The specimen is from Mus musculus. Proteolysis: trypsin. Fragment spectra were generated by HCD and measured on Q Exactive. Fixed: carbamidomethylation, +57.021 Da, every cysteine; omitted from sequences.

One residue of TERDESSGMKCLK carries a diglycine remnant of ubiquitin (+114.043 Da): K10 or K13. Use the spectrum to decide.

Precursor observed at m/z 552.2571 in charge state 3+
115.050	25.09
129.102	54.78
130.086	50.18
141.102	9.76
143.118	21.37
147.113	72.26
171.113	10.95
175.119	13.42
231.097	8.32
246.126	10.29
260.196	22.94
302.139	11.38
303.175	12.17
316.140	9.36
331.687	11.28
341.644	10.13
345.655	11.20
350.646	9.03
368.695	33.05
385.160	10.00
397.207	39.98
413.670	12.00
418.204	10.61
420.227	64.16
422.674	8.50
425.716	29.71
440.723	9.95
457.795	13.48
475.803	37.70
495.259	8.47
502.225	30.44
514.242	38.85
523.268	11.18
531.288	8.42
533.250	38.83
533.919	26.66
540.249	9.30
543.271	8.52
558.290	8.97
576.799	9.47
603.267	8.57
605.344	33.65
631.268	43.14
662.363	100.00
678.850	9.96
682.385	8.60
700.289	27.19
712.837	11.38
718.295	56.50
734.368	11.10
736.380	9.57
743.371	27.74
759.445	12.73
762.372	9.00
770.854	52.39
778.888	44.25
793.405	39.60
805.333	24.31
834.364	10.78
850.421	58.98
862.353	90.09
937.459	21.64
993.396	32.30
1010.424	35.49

The site is K10, and the peptide is written TERDESSGMK(gg)CLK. Ion(s) y1 at 147.113, y2 at 260.196 and y3 at 420.227: match for K10, no match for K13.

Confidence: very high
Peak identities: 129.102 is y1-H2O, 130.086 is y1-NH3, 147.113 is y1, 231.097 is b2, 260.196 is y2, 316.140 is b5^2, 331.687 is y4^2, 350.646 is b6-H2O^2, 397.207 is y5^2, 420.227 is y3, 422.674 is b8-H2O^2, 425.716 is y6^2, 502.225 is b4, 631.268 is b5, 662.363 is y4, 700.289 is b6-H2O, 712.837 is y11^2, 718.295 is b6, 793.405 is y5, 805.333 is b7, 834.364 is a8, 850.421 is y6, 862.353 is b8, 937.459 is y7, 993.396 is b9